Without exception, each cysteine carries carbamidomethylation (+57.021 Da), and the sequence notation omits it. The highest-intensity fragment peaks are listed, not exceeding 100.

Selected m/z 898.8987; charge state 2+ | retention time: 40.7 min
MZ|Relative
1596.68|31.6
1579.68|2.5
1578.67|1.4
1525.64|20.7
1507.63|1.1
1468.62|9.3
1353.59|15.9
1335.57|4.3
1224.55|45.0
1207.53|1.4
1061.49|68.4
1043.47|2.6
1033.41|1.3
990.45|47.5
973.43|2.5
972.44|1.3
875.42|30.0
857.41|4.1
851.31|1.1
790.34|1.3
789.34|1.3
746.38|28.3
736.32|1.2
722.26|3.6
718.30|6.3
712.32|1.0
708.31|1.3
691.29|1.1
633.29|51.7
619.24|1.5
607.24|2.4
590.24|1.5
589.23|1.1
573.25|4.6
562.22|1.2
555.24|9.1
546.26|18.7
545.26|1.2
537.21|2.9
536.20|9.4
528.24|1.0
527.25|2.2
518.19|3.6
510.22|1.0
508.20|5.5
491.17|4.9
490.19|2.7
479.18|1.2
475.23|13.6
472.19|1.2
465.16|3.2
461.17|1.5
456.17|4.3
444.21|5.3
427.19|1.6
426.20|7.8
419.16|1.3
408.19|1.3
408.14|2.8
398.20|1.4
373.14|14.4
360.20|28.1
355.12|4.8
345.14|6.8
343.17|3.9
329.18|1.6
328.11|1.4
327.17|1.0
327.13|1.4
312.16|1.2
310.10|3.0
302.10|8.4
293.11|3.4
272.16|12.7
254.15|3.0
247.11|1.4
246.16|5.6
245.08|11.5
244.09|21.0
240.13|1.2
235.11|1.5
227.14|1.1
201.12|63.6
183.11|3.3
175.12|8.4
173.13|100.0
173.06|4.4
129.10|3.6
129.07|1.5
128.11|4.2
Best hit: TVAGDEYADELSADNAR
Reliability: 99%
Could also be: n/a
Modified residues: none
Calculated mass: 1795.7861 Da
Error: -1.8 ppm
Intensity explained: 88%
Cleavages seen: 15 of 16
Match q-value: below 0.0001
Source protein: FHA domain/TonB domain protein (MXAN_4867, Q1D2U8)
Species: Myxococcus xanthus
Matched peaks:
173.13,a2
1061.49,y10
201.12,b2
633.29,y6
990.45,y9
1224.55,y11
1596.68,y15
875.42,y8
746.38,y7
360.20,y3
244.09,internal AGD
1525.64,y14
546.26,y5
1353.59,y12
373.14,internal AGDE
475.23,y4
272.16,b3
245.08,internal DE
1468.62,y13
555.24,b6-H2O
302.10,internal GDE
175.12,y1
426.20,b5-H2O
718.30,b7-H2O
246.16,y2
444.21,b5
573.25,b6
173.06,internal GD
1335.57,y12-H2O
857.41,y8-H2O
293.11,internal EY
183.11,b2-H2O
465.16,internal GDEY
254.15,b3-H2O
408.14,internal DEY
1043.47,y10-H2O
973.43,y9-NH3
1579.68,y15-H2O+i
329.18,b4
129.07,internal AG
235.11,internal YA
1207.53,y11-NH3
1578.67,y15-H2O
789.34,b8-H2O
1033.41,b10-H2O
972.44,y9-H2O
545.26,a6
736.32,b7
479.18,internal DEYA
1507.63,y14-H2O

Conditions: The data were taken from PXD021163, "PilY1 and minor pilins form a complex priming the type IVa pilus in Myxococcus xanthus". The specimen is from Myxococcus xanthus DK 1622. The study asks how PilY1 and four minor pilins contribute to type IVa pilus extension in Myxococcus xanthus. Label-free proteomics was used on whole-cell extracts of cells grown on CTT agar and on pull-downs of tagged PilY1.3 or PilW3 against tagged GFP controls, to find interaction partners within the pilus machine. Experimental condition: strain: DK1622 derivative. Proteolysis was carried out with trypsin. Data were collected on Q Exactive.